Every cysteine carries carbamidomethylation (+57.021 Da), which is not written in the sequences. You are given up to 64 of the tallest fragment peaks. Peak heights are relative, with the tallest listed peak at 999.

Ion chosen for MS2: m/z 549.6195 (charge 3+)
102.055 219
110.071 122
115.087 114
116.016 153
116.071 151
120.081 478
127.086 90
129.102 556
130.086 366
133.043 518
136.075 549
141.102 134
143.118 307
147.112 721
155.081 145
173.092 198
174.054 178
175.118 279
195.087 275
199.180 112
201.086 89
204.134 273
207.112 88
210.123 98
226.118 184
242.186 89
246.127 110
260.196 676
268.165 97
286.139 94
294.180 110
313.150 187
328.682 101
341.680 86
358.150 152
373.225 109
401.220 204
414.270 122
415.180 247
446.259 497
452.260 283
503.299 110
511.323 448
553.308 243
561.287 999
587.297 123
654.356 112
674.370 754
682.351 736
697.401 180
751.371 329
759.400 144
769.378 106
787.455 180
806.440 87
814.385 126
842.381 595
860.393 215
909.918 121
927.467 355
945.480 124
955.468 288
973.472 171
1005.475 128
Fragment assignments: 561.29 is y5+ | 674.37 is y6+ | 682.35 is b6-H2O+ | 147.11 is y1+ | 260.20 is y2+ | 842.38 is b7-H2O+ | 129.10 is y1-H2O+ | 133.04 is imm(C(cam)) | 446.26 is y4+ | 130.09 is y1-NH3+ | 955.47 is b8-H2O+ | 452.26 is b4-H2O+ | 415.18 is IDGE internal | 553.31 is b5-H2O+ | 102.06 is a1+ | 860.39 is b7+ | 173.09 is a2+ | 787.46 is y7+ | 973.47 is b8+ | 759.40 is y13++ | 945.48 is a8+ | 328.68 is y6-H2O++ | 286.14 is IDG internal | 242.19 is y2-H2O+ | 201.09 is b2+ | 341.68 is b6-H2O++
Peptide candidates: {"EAIRTECLIDGELK": "confident"}
Mods: only the fixed ones; Precursor mass error: +1.3 ppm; Intensity explained: 57%; Cleavages seen: 8 of 13; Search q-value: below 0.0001; Precursor neutral mass: 1645.837 Da; Order not shown by the fragments: I3-C7, G11-E12

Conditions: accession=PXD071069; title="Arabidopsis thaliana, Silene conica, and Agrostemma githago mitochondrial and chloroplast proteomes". The study asks how loss of mitochondrial tRNA and ribosomal protein genes has reshaped the mitochondrial translation machinery, by comparing proteomes of purified mitochondria, purified chloroplasts and total leaf tissue across flowering plants with different mitochondrial gene content. Two biological replicates were taken per species and sample type. This subset holds the Arabidopsis thaliana purified chloroplast replicates. Percoll-gradient chloroplasts from rosette leaves; lysis with PreOmics iST buffer, S-trap trypsin digestion; nanoLC (EASY-nLC 1200, Aurora 25 cm C18, 160 min gradient) on Q Exactive HF, positive ESI, data-dependent top-12 MS/MS; label-free quantification. Experimental condition: organism: Arabidopsis thaliana; strain: Col-0; material: purified chloroplasts from rosette leaves; time: about 9 weeks after sowing; medium: potting mix, short day (10 h light); extract: PreOmics iST lysis, S-trap tryptic digest. Enzyme used for proteolysis: trypsin. Instrument: Q Exactive HF (fragmentation by HCD).